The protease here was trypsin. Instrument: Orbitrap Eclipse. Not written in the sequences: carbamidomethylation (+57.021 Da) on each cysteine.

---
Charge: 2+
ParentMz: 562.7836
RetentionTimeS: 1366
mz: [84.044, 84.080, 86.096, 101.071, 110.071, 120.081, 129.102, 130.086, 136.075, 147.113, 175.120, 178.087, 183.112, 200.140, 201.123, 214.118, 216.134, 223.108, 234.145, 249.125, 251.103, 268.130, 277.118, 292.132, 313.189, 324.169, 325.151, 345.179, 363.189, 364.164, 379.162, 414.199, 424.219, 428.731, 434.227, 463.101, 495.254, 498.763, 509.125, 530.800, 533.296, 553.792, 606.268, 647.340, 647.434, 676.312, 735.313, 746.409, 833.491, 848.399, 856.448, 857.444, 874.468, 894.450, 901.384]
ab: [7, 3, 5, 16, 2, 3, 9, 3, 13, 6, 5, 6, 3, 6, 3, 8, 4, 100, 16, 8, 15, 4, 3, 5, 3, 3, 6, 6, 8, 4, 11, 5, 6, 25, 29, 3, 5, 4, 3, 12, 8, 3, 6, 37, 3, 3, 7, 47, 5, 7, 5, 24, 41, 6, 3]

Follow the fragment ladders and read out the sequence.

Precursor: m/z 562.7836; charge: 2+; neutral mass: 1123.553 Da.

y ions: C-terminus first, starting mass water plus a proton (19.018):
y1 147.113: +128.095 = K
y2 234.145: +87.032 = S
y3 363.189: +129.044 = E
y4 434.227: +71.038 = A
y5 533.296: +99.069 = V
y6 647.340: +114.044 = N
y7 746.409: +99.069 = V
y8 874.468: +128.059 = Q
From the last y ion up to MH+: 250.09 = possibly S + Y

Starting from a proton (1.007), the b series reads from the N-terminus:
b2 251.103: +250.096 = possibly S + Y
b3 379.162: +128.059 = Q

Together the steps give <gap 250.096>QVNVAESK, with each open stretch written as its mass.

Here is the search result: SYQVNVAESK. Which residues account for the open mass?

250.096: SY, 250.095 by calculation
Peptide mass: 1123.551 Da (calculated).

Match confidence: confident, 99%
Annotation:
223.108: a2
746.409: y7
874.468: y8
647.340: y6
434.227: y4
428.731: y8-H2O^2
857.444: y8-NH3
234.145: y2
101.071: Q immonium
251.103: b2
136.075: Y immonium
379.162: b3
129.102: y1-H2O
363.189: y3
533.296: y5
214.118: internal VN
84.044: E-H2O immonium
345.179: y3-H2O
147.113: y1
856.448: y8-H2O
414.199: internal NVAE
292.132: internal YQ
216.134: y2-H2O
324.169: y6^2
130.086: y1-NH3
313.189: internal VNV
84.080: K-NH3 immonium